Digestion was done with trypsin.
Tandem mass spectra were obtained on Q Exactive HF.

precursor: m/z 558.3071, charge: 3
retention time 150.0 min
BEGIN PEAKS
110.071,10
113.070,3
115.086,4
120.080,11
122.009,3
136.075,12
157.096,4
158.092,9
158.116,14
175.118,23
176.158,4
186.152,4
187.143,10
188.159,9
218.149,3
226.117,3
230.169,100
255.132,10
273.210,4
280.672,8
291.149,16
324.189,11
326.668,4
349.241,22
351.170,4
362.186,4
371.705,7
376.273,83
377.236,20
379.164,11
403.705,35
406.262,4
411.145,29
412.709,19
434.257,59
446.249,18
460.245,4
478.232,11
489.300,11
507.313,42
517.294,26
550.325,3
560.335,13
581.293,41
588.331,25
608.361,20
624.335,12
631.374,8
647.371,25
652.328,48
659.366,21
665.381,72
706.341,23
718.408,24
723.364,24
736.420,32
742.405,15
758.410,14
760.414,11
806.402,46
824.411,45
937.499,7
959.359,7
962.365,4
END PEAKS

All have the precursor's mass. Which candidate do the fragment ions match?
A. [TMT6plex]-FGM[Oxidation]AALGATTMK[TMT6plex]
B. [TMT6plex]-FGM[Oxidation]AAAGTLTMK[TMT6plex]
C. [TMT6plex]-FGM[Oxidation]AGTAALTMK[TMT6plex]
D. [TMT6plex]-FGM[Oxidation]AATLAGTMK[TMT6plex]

Answer: D
The matched b and y ions number 8 for A, 8 for B, 7 for C and 12 for D.

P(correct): 0.99
Fragment matches:
whole tag 230.169
y1 376.273
y4 665.381
b2 434.257
b4 652.328
b6-18 806.402
b6 824.411
y2 507.313
b3 581.293
y5 736.420
b3-64 517.294
b4-64 588.331
y4-18 647.371
y5-18 718.408
b5 723.364
a1 349.241
b5-64 659.366
y3 608.361
b1 377.236
a4 624.335
F immonium 120.080
y4-18^2 324.189
y2-18 489.300
b6-64 760.414
b7 937.499
a2 406.262